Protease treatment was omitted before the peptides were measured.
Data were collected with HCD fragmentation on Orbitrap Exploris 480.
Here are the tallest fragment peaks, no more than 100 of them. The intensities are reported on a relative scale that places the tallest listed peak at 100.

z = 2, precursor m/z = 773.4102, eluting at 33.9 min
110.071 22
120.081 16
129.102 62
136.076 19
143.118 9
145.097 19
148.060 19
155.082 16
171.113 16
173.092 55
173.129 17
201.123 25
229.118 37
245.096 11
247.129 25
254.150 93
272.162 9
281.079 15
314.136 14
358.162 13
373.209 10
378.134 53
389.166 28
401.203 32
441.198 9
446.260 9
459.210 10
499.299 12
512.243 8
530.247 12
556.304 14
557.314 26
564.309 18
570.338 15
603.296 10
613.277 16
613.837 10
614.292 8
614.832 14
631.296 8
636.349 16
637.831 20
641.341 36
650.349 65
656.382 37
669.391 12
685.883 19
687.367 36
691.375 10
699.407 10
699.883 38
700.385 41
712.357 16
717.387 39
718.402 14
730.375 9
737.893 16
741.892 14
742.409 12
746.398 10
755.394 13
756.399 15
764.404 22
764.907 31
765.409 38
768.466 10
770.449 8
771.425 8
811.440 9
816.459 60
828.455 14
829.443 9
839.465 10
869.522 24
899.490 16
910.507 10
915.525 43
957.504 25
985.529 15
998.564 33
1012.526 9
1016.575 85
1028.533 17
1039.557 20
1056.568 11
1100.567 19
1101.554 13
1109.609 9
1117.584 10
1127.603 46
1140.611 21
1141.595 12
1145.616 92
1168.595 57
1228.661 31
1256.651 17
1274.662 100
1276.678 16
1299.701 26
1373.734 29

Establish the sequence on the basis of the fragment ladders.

The precursor has m/z 773.4102 and charge 2+, which gives a neutral mass of 1544.806 Da.

The y series is read from the C-terminus and starts from water plus a proton (19.018):
y1 148.060: +129.042 = E
y2 247.129: +99.069 = V
y4 446.260: +199.131 = a gap that fits A + K (order open)
y6 717.387: +271.127 = a gap that fits D + R (order open)
y7 816.459: +99.072 = V
y8 915.525: +99.066 = V
y9 1016.575: +101.050 = T
y10 1145.616: +129.041 = E
y11 1274.662: +129.046 = E
y12 1373.734: +99.072 = V
Whole peptide (MH+) minus the last y ion: 172.08 = a gap that fits A + T (order open)

Beginning at a proton (1.007), read the b ions from the N-terminus:
b2 173.092: +172.085 = a gap that fits A + T (order open)
b3 272.162: +99.070 = V
b4 401.203: +129.041 = E
b5 530.247: +129.044 = E
b6 631.296: +101.049 = T
b ion 985.529: +354.233 = a stretch that the mass alone does not identify
b ion 1100.567: +115.038 = D
b ion 1228.661: +128.094 = K
b ion 1299.701: +71.040 = A
From the final b ion to the full peptide (MH+, water subtracted): 228.10 = a gap that fits D + L/I, or E + V, or M + P, or N + N (order open)

From b 985.529, y 717.387 and the neutral mass: 156.10 = R

From these steps alone: <172.085>VEETVVRDKAVE.

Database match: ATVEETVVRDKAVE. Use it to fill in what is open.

AT weighs 172.085, for the gap of 172.085.
Calculated mass 1544.805 Da; observed 1544.806 Da.

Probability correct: 99%
Peaks accounted for: 143.118 internal-AV-CO, 145.097 a2, 148.060 y1, 155.082 b2-H2O, 171.113 internal-AV, 173.092 b2, 173.129 internal-TV-CO, 201.123 internal-TV, 229.118 y2-H2O, 247.129 y2, 254.150 b3-H2O, 272.162 b3, 358.162 internal-VEE, 373.209 a4, 401.203 b4, 446.260 y4, 459.210 internal-TVEE, 499.299 internal-VRDK, 530.247 b5, 564.309 y10-H2O++, 603.296 a6, 613.277 b6-H2O, 614.832 b11++, 631.296 b6, 637.831 y11++, 641.341 b12-H2O++, 650.349 b12++, 687.367 y12++, 691.375 b13-NH3++, 699.883 b13++, 700.385 b13++ isotope, 712.357 b7-H2O, 717.387 y6, 737.893 y13++, 764.404 parent-H2O++, 764.907 parent-H2O++ isotope, 765.409 parent-H2O++ 2nd isotope, 816.459 y7, 915.525 y8, 985.529 b9, 998.564 y9-H2O, 1016.575 y9, 1100.567 b10, 1127.603 y10-H2O, 1145.616 y10, 1228.661 b11, 1256.651 y11-H2O, 1274.662 y11, 1299.701 b12, 1373.734 y12